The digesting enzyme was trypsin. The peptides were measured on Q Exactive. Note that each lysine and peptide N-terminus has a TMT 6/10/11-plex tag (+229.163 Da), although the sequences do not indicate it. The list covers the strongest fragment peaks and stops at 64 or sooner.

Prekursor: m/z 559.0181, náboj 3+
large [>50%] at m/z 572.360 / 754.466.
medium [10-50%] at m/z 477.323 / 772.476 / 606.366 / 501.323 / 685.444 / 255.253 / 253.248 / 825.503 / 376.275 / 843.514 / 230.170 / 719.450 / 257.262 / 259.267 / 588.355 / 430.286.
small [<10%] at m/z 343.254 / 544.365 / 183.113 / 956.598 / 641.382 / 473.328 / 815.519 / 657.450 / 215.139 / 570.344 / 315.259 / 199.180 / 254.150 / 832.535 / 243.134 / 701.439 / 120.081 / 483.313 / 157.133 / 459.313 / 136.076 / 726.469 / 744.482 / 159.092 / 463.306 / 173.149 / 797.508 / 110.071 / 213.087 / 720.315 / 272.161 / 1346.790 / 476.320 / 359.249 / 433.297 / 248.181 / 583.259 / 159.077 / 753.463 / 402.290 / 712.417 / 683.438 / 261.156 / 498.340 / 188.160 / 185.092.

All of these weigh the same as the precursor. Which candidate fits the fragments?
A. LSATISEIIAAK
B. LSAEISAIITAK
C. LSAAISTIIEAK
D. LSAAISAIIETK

Choice D, LSAAISAIIETK. Matched b and y ion counts: 4 for A, 4 for B, 7 for C and 13 for D.

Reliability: near certain
Fragment matches: 159.077: int. SA; 215.139: int. IE-CO; 230.170: intact tag; 243.134: int. IE; 254.150: int. AIS-H2O; 272.161: int. AIS; 315.259: a1; 343.254: b1; 359.249: y1-NH3; 376.275: y1; 402.290: a2; 430.286: b2; 459.313: y2-H2O; 473.328: a3; 477.323: y2; 483.313: b3-H2O; 501.323: b3; 544.365: a4; 572.360: b4; 588.355: y3-H2O; 606.366: y3; 657.450: a5; 685.444: b5; 701.439: y4-H2O; 719.450: y4; 744.482: a6; 754.466: b6-H2O; 772.476: b6; 815.519: a7; 825.503: b7-H2O; 832.535: y5; 843.514: b7; 956.598: b8